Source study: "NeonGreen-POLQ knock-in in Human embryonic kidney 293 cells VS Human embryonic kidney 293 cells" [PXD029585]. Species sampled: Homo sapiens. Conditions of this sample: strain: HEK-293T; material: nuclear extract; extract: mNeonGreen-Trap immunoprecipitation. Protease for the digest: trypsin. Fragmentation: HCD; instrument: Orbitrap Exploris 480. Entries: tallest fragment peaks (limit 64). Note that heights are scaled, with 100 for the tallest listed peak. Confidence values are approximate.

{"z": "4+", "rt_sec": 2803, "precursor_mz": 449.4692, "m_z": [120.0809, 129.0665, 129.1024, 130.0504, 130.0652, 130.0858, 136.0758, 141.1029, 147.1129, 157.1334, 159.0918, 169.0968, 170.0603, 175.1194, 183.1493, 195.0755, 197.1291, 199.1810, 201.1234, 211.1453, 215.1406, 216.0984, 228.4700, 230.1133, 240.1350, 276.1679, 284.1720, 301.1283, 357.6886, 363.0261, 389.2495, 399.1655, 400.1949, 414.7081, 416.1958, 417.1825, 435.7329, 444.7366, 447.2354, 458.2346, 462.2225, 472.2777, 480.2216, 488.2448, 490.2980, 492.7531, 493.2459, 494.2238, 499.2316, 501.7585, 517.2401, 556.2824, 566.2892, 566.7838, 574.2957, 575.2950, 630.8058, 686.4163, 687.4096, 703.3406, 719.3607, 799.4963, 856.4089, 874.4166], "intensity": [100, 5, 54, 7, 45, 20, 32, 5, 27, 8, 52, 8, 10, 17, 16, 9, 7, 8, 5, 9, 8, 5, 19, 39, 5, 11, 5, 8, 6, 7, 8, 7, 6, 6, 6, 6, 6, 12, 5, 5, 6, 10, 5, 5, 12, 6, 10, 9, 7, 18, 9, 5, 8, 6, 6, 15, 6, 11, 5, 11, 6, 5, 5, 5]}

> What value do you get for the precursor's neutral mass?
1793.848 Da, i.e. (m/z − 1.00728) × 4.

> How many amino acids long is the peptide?
14 residues in total.

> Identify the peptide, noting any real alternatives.
TQWTEFNGIRDYHK (prob. 0.99)

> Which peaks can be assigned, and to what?
- 120.0809: immonium F
- 129.1024: y1-H2O
- 130.0858: y1-NH3
- 136.0758: immonium Y
- 147.1129: y1
- 159.0918: immonium W
- 230.1133: b2
- 284.1720: y2
- 301.1283: YH internal
- 399.1655: b3-NH3
- 416.1958: b3
- 435.7329: y7-H2O++
- 444.7366: y7++
- 447.2354: y3
- 492.7531: y8-H2O++
- 493.2459: y8-NH3++
- 499.2316: b4-H2O
- 501.7585: y8++
- 517.2401: b4
- 566.2892: y9-H2O++
- 566.7838: y9-NH3++
- 575.2950: y9++
- 630.8058: y10-H2O++

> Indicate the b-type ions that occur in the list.
b2, b3 and b4.

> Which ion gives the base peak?
The peak at m/z 120.0809 is assigned to immonium F, which represents the immonium ion of phenylalanine.

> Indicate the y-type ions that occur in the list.
y1, y2, y3, y7, y8 and y9.